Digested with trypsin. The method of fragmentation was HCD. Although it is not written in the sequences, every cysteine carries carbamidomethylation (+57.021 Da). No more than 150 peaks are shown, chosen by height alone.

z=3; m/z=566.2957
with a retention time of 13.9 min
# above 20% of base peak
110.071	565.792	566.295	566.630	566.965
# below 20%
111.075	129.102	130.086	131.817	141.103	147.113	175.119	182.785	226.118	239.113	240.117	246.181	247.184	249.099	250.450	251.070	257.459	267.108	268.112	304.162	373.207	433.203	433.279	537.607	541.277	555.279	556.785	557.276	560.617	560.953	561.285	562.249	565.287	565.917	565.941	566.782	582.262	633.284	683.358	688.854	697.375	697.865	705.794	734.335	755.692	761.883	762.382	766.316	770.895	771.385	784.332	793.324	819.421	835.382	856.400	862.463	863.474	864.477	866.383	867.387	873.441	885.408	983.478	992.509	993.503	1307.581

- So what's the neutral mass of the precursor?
  1695.865 Da, where the mass equals 3 times (m/z − 1.00728).

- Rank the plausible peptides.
  RYSYLKPRAEEER, 99%

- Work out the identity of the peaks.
  175.119 y1, 304.162 y2, 433.203 y3, 560.617 p-NH3+++, 560.953 p-NH3+++ 13C, 561.285 p-NH3+++ 13C2, 562.249 y4, 566.295 p+++, 566.630 p+++ 13C, 566.965 p+++ 13C2, 633.284 y5, 683.358 b5, 688.854 b11-NH3++, 697.375 b11++, 761.883 b12++, 762.382 y12-NH3++, 770.895 y12++, 771.385 y6-H2O